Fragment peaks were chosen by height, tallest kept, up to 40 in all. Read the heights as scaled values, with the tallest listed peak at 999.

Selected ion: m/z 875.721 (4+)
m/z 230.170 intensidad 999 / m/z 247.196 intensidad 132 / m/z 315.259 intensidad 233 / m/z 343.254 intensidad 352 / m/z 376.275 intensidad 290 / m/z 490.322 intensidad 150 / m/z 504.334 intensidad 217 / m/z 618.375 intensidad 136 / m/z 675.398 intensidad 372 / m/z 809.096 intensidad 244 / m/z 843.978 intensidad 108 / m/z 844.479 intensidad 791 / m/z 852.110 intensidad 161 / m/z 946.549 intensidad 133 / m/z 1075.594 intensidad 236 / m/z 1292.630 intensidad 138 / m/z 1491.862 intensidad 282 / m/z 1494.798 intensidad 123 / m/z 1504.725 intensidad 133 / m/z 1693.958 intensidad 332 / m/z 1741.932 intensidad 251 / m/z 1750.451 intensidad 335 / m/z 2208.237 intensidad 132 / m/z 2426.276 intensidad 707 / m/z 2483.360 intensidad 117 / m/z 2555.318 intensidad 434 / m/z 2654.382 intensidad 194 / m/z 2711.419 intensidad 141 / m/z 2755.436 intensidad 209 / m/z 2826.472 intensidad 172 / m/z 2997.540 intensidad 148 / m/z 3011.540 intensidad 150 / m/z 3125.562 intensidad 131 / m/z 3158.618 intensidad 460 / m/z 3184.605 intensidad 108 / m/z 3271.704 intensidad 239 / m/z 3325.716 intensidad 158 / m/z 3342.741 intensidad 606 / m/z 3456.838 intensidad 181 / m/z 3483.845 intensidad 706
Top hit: [+229.1629]-IFSTNQENELRVEYK[+229.1629]DEVTAGNGAK[+229.1629]
Confidence: 0.90
Elemental formula: C144[13C]12H250N37[15N]3O50 | Share of listed intensity explained: 34% | Bonds covered: 9 of 24 | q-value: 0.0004 | Source protein: Phosphoribosylaminoimidazole-succinocarboxamide synthase (purC, P65891)
Annotated peaks:
y1 +K[+229.1629]	376.275
y3 +GA	504.334
y4 +N	618.375
y5 +G	675.398
y8 +VTA	946.549
y9 +E	1075.594
y16	2208.237
b1 +[+229.1629]-I	343.254
b2 +F	490.322
b9	1292.630
b16^3	809.096
b17^3 +E	852.110
a1	315.259
whole tag	230.170

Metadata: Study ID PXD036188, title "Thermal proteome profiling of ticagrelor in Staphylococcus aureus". Organism: Staphylococcus aureus. Sample conditions: tmt mix: ticagrelor doses and temperatures (2D thermal proteome profiling). Cleaved with trypsin. Which instrument? Q Exactive.